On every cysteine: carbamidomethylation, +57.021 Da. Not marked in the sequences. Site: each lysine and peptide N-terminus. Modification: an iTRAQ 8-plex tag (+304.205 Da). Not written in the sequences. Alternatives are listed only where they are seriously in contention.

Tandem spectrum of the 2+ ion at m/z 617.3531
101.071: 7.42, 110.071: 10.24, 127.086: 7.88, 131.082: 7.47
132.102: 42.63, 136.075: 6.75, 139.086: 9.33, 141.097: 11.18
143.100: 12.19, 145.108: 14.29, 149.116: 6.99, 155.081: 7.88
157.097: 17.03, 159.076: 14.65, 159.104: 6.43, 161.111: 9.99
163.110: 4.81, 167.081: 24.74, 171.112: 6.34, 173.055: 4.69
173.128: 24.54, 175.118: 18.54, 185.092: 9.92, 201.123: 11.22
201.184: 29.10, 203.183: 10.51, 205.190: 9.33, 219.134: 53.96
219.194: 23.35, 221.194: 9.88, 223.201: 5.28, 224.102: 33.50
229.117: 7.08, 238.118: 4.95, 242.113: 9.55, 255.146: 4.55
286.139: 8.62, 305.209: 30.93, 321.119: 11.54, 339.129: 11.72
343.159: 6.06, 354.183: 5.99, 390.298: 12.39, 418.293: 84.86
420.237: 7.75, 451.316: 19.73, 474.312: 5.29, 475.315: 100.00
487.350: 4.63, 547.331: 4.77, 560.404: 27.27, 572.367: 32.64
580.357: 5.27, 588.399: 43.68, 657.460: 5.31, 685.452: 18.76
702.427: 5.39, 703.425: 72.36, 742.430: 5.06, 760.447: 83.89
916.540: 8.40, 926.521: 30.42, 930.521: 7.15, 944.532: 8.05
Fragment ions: y1 (132.102), y2 (219.134), b1 (418.293), b2 (475.315), b3 (588.399), b4 (703.425), b5 (760.447), b7 (944.532), y2-18 (201.123), b5-18 (742.430), b7-18 (926.521), a1 (390.298), a3 (560.404), a7 (916.540), int(GP-28) (127.086), int(SA-28) (131.082), int(GP) (155.081), int(PS-28) (157.097), int(SA) (159.076), int(PS-18) (167.081), int(GI) (171.112), int(DG) (173.055), int(PS) (185.092), int(GPS-18) (224.102), int(ID) (229.117), int(GPS) (242.113), int(GID) (286.139), int(GIDG) (343.159), whole tag (305.209)
Interpretation: LGIDGPSASL, probability 0.99
PTMs: only the fixed ones; Formula: C47[13C]7H92N13[15N]O18; Mass error: -0.2 ppm; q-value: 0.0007; Protein match: CoA-binding domain-containing protein (PTTT1_LOCUS14080, A0A8J9X1X9); Organism: Phaeodactylum tricornutum; Order taken from the database: P6-S7

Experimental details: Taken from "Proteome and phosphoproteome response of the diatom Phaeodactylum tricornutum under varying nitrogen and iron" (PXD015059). Source organism: Phaeodactylum tricornutum. Sample details: material: cells. The protease here was trypsin. Acquisition was done on LTQ Orbitrap Velos.